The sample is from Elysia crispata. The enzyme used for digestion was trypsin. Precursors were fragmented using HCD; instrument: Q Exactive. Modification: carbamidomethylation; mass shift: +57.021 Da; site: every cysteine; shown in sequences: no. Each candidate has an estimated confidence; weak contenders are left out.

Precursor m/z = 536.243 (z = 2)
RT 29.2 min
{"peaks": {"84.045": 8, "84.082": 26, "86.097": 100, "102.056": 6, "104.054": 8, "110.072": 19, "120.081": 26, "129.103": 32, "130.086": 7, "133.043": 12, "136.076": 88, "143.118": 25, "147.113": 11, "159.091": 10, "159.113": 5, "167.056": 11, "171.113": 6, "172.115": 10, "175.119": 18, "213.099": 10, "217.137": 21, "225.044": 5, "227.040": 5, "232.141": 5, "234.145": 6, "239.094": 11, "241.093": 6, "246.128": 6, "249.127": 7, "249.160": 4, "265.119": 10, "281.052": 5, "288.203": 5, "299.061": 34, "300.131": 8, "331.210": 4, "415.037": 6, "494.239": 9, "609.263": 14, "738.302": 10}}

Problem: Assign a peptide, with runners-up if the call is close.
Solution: GLYEDMSTR - 99%

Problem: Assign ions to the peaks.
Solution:
84.045,immonium E-H2O
86.097,immonium L/I
102.056,immonium E
104.054,immonium M
136.076,immonium Y
143.118,a2
171.113,b2
175.119,y1
494.239,y4
609.263,y5
738.302,y6

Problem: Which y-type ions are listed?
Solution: y1, y4, y5 and y6.

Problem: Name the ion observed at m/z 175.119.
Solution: The ion y1 gives the peak at m/z 175.119; it corresponds to the last residue (R), charge 1+.

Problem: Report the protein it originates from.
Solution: G8 domain-containing protein (RRG08_043869, A0AAE0XUB6), residues 594 to 602.